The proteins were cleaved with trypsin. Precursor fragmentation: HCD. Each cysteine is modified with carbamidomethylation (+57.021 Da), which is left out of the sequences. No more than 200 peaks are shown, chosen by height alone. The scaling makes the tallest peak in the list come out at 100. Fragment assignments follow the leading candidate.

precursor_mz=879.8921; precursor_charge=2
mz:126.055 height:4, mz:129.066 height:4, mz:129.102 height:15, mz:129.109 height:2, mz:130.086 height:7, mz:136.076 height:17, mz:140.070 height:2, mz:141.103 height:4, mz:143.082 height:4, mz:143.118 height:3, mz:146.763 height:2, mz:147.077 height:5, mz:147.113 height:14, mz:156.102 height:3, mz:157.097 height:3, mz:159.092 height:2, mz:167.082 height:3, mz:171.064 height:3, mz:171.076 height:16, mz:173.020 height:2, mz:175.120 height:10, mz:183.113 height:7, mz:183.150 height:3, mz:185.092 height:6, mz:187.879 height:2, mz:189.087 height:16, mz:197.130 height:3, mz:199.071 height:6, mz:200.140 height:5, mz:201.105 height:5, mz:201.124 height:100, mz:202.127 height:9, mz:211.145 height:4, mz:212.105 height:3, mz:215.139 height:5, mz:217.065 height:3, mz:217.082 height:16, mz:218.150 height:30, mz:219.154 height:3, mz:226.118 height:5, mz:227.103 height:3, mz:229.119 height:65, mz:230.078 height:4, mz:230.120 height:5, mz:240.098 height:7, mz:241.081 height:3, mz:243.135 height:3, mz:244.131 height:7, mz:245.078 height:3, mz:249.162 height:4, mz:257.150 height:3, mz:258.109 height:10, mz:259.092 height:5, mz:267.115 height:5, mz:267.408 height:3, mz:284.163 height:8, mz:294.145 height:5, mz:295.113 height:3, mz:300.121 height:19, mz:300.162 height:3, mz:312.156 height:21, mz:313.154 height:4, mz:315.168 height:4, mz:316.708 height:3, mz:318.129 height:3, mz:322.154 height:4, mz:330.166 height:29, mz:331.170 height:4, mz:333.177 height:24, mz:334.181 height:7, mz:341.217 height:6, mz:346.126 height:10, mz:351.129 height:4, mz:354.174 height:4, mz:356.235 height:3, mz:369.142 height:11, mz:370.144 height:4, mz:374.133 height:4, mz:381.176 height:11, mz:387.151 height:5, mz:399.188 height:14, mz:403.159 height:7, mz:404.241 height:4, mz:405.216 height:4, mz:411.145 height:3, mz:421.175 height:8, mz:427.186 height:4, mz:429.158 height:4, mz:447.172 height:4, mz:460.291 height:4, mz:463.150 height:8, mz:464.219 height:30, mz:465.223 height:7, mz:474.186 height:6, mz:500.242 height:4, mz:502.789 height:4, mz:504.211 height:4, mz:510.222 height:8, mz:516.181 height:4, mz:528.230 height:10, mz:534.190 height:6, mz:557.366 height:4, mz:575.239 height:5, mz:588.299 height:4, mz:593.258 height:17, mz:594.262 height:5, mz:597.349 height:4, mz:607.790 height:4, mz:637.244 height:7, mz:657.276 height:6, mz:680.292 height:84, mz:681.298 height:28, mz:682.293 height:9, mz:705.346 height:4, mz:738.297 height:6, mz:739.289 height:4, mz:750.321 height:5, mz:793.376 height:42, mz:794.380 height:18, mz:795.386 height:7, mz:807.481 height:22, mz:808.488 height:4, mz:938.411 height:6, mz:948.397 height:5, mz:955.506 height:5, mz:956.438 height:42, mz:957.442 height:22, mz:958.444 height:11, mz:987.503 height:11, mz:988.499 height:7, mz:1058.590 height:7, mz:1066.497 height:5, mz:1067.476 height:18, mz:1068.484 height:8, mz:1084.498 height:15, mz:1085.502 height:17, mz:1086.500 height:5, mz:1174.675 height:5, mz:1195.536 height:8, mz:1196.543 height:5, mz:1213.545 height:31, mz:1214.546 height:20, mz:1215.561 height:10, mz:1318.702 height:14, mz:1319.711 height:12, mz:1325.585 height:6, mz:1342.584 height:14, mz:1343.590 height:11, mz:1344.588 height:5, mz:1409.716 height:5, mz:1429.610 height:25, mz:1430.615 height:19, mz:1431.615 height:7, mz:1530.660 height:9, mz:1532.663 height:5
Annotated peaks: a2+ 201.124, y6+ 680.292, b2+ 229.119, y8+ 956.438, y7+ 793.376, y10+ 1213.545, y2+ 218.150, y4+ 464.219, b3+ 330.166, y6+ iso1 681.298, y12+ 1429.610, y3+ 333.177, y8+ iso1 957.442, b3-H2O+ 312.156, y10+ iso1 1214.546, y12+ iso1 1430.615, internal TSE-H2O 300.121, y9-NH3+ 1067.476, y7+ iso1 794.380, y9+ iso1 1085.502, y5+ 593.258, imm(Y) 136.076, internal SE 217.082, internal TS 189.087, internal TS-H2O 171.076, y9+ 1084.498, y1-H2O+ 129.102, y11+ 1342.584, b4-H2O+ 399.188, y1+ 147.113, y11+ iso1 1343.590, internal EEQ-H2O 369.142, y8+ iso2 958.444, b5-H2O+ 528.230, internal SEE 346.126, internal EQ 258.109, a2+ iso1 202.127, y13+ 1530.660, y9-NH3+ iso1 1068.484, internal SEMD 463.150, y10-H2O+ 1195.536, internal EQY 421.175, y1-NH3+ 130.086, y7+ iso2 795.386, y4+ iso1 465.223, y12+ iso2 1431.615, internal EQY-H2O 403.159, internal EQ-H2O 240.098, y3+ iso1 334.181, b6-H2O+ 657.276, internal SEEQ 474.186, internal SE-H2O 199.071, internal LT 215.139, y10-H2O+ iso1 1196.543, y11+ iso2 1344.588, b2+ iso1 230.120, y9-H2O+ 1066.497, b8-H2O+ 948.397, y2-H2O+ 200.140, y5+ iso1 594.262, internal EE 259.092, y9+ iso2 1086.500, internal EEQ 387.151, internal TSEE 447.172, internal EEQ-H2O iso1 370.144, b3+ iso1 331.170, y3-H2O+ 315.168, internal QYI 405.216, internal EE-H2O 241.081, internal TSE 318.129, internal LT-H2O 197.130, y2+ iso1 219.154
Best candidate: DLTSEEQYISEMDAK [0.99]
Modified residues: none; Elemental formula: C73H115N17O31S; Precursor mass error: +1.8 ppm; Explained intensity: 73%; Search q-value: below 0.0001; Residues whose order the peaks leave open: D1-L2